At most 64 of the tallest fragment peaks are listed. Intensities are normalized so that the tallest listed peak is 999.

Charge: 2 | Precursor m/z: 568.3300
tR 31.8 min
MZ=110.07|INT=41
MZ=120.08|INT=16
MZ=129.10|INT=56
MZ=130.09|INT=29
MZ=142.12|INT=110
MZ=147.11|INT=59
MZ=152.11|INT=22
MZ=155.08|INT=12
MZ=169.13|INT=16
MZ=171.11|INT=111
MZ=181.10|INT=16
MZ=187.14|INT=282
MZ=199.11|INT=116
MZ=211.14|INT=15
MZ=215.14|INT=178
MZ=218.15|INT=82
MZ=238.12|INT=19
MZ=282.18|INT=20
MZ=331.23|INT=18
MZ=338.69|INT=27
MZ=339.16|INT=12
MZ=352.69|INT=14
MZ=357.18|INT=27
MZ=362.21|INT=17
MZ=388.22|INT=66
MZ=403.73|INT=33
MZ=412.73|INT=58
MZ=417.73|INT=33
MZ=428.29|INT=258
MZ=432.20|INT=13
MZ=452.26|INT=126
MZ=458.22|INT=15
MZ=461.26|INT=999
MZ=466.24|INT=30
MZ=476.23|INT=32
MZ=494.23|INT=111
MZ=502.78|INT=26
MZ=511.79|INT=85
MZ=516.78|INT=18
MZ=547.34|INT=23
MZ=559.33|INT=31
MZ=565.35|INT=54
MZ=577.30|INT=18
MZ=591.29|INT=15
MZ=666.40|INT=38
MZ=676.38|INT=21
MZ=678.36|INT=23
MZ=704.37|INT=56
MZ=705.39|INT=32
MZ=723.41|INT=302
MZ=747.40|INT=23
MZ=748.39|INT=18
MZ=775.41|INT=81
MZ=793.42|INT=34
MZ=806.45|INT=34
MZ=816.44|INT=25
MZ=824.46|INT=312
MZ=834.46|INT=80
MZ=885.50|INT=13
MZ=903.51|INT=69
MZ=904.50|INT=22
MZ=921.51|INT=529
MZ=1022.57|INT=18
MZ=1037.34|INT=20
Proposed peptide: ITPTGTHPLAK (confidence 90%)
Chemical formula: C51H86N14O15; Calculated monoisotopic mass: 1134.6397 Da; Intensity explained: 79%; Source protein: Progranulin (GRN, P28799); Protein positions: 179-189; Measured neutral mass: 1134.645 Da; Order not shown by the fragments: none
Fragment ions: immonium H (110.07) | y1-H2O (129.10) | y1-NH3 (130.09) | y1 (147.11) | TP-CO internal (171.11) | TP-H2O internal (181.10) | a2 (187.14) | TP internal (199.11) | PL internal (211.14) | b2 (215.14) | y2 (218.15) | PLA internal (282.18) | y3 (331.23) | TPTG internal (357.18) | y7^2 (362.21) | y8-H2O^2 (403.73) | y8^2 (412.73) | y4 (428.29) | y9^2 (461.26) | PTGTH internal (494.23) | y10-H2O^2 (502.78) | y10^2 (511.79) | parent-H2O^2 (559.33) | y5 (565.35) | PTGTHP internal (591.29) | y6 (666.40) | y7 (723.41) | y8-H2O (806.45) | y8 (824.46) | y9-H2O (903.51) | y9 (921.51) | y10 (1022.57)

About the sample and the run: The sample material stems from Homo sapiens. Fragmentation type: HCD.